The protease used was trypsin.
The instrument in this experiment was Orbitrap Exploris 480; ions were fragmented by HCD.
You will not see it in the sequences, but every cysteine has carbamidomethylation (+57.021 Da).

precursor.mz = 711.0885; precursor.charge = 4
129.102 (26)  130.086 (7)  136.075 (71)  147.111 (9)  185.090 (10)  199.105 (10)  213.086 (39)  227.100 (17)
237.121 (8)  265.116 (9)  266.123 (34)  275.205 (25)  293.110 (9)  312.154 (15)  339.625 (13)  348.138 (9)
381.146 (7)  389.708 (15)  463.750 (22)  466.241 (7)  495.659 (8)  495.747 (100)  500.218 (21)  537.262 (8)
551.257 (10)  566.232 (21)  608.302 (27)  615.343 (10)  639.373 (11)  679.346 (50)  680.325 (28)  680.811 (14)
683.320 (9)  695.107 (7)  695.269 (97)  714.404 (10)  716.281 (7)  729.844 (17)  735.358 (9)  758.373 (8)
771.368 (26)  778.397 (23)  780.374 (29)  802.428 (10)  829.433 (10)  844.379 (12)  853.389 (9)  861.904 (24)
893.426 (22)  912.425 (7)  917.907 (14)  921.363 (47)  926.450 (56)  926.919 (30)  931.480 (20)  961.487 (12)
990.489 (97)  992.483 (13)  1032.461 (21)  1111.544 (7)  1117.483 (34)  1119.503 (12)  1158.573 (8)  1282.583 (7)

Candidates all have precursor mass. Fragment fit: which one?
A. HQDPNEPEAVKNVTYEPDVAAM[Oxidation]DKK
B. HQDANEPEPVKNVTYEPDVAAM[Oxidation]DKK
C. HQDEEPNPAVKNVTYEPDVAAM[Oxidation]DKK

Answer: B

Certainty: 0.99
Interpreted peaks:
495.747 y9^2+
695.269 b6
990.489 y9
136.075 imm. Y
679.346 y6
921.363 b8
213.086 int(PD)
266.123 b2
1117.483 b10
780.374 b14^2+
680.325 b12^2+
608.302 y5
771.368 b14-H2O^2+
129.102 y1-H2O
275.205 y2
861.904 b15^2+
778.397 y7
893.426 y8
463.750 y9-CH4SO^2+
566.232 b5
1032.461 b18^2+
227.100 int(EP)
729.844 b13^2+
312.154 int(PDV)
389.708 y7^2+
917.907 b16-NH3^2+
339.625 b6-NH3^2+
639.373 int(PVKNVT)
185.090 int(PD-CO)
199.105 int(EP-CO)
829.433 y8-CH4SO
551.257 y10-H2O^2+
615.343 y6-CH4SO
714.404 y7-CH4SO
683.320 y12-H2O^2+
293.110 int(YE)
265.116 int(TY)
147.111 y1
853.389 b15-NH3^2+
348.138 b6^2+
537.262 y4
237.121 int(TY-CO)
130.086 y1-NH3
381.146 b3
1282.583 y11